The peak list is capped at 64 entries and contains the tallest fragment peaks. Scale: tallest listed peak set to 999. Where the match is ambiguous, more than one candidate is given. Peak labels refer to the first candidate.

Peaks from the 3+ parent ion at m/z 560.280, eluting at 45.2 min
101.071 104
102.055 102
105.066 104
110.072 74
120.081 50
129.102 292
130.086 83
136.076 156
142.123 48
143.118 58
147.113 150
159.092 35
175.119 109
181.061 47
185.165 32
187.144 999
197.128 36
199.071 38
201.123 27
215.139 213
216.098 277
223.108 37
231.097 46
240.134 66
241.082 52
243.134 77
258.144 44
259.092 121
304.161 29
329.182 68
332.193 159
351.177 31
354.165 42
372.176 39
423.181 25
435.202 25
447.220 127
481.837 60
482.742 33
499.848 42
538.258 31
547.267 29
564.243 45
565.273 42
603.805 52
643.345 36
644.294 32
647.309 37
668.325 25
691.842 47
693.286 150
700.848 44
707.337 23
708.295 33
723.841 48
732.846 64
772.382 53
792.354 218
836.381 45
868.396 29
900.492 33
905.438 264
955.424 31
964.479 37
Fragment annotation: imm Q at 101.071 | imm E at 102.055 | y1-H2O at 129.102 | y1-NH3 at 130.086 | y1 at 147.113 | a2 at 187.144 | b2-H2O at 197.128 | b2 at 215.139 | y2-NH3 at 258.144 | y3 at 332.193 | int. IEE-H2O at 354.165 | int. IEE at 372.176 | y4 at 447.220 | y8++ at 482.742 | y9-H2O++ at 538.258 | y9++ at 547.267 | y10++ at 603.805 | y11++ at 668.325 | y12-CH4SO++ at 700.848 | y6 at 707.337 | y12-H2O++ at 723.841 | y12++ at 732.846 | y7-CH4SO at 772.382 | y7 at 836.381 | y8 at 964.479
ID: TIEELEKEM(+15.99)LN(+0.98)GQK (secure)
Calculated monoisotopic mass: 1677.8131 Da; Share of listed intensity explained: 51%; Bond coverage: 10 of 13; Taxon: Homo sapiens; Measured neutral mass: 1677.818 Da

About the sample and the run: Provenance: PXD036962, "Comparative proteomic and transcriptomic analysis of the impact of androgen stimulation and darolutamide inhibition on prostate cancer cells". The sample analysed here came from Homo sapiens. Recorded for this sample: strain: VCaP; material: prostate cancer cell line. The proteins underwent trypsin digestion. Instrument: Q Exactive Plus (fragmentation by HCD).